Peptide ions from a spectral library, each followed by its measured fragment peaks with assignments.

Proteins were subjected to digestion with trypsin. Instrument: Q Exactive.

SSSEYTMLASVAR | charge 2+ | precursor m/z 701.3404
1227.5928; 144
1140.5732; 140 y10
1123.5806; 216
1087.5779; 228
1011.5284; 856 y9
880.4598; 356
879.4581; 161
848.4688; 999 y8
843.5125; 144
832.4598; 604
747.4197; 586 y7
622.3254; 227
616.3806; 551 y6
521.2729; 129
503.2964; 456 y5
461.2180; 138
459.2521; 166
457.2531; 129
432.2576; 215 y4
408.1910; 184
307.1448; 186
256.1300; 219
244.0927; 253 b3-18
239.1546; 250
232.1169; 122
226.0824; 238
217.0826; 208 internal SE
213.1605; 495
199.0718; 126 internal SE-18
189.0874; 140 internal SE-28
185.1653; 707
175.1195; 530 y1
175.0717; 182 b2
157.0614; 164 b2-18
155.0822; 281
147.0767; 170 a2
136.0761; 373 immonium Y
129.1027; 160
129.0667; 141
102.0557; 150 immonium E
Probability correct: 99%